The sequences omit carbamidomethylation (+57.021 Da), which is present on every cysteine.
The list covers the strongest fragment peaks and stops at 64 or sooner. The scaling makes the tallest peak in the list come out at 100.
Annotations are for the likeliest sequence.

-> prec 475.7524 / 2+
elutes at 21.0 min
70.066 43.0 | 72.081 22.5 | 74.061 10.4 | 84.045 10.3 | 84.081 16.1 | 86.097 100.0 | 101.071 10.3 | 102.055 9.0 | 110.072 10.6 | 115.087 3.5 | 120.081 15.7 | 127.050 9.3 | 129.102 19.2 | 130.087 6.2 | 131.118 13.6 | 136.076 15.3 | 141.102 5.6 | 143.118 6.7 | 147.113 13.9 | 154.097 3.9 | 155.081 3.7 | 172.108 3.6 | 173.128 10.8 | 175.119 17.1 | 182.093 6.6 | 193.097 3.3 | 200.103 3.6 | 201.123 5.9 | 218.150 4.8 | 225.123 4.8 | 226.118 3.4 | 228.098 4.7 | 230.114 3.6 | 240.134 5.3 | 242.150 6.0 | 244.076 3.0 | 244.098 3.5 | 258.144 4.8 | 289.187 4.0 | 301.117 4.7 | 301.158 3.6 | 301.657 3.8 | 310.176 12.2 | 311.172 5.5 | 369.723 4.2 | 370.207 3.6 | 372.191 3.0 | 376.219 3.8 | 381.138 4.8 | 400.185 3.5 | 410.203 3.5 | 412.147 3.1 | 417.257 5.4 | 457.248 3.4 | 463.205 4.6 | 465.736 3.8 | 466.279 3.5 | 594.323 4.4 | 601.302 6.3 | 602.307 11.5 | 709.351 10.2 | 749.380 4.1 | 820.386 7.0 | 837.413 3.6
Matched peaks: Imm-V 72.081, Imm-Q-NH3 84.045, Imm-K-NH3 84.081, Imm-L/I 86.097, Imm-Q 101.071, y1-H2O+ 129.102, y1-NH3+ 130.087, Imm-Y 136.076, y1+ 147.113, b2-NH3+ 225.123, b2+ 242.150, internal DQG 301.117, y2+ 310.176, internal DQGV 400.185, y7-H2O++ 410.203, y5+ 594.323, y6+ 709.351, y7-NH3+ 820.386, y7+ 837.413
Candidates:
1. LQDQGVYK 0.85
Mods: none | Formula: C42H67N11O14 | Theoretical neutral mass: 949.4869 Da | Precursor mass error: +3.5 ppm | Cleavages seen: 5 of 7 | Neutral mass: 949.490 Da | Stretches of unproven order: Q4-V6

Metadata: The sample was taken from Homo sapiens. Conditions of this sample: strain: HepG2; material: cell lysate; genotype: stable expression of FLAG-tagged CAD; treatment: pull-down with bait FLAG-CAD; extract: anti-FLAG M2 affinity purification, on-bead tryptic digest. The protease used was trypsin. Fragmentation was carried out by HCD, with Q Exactive as the instrument.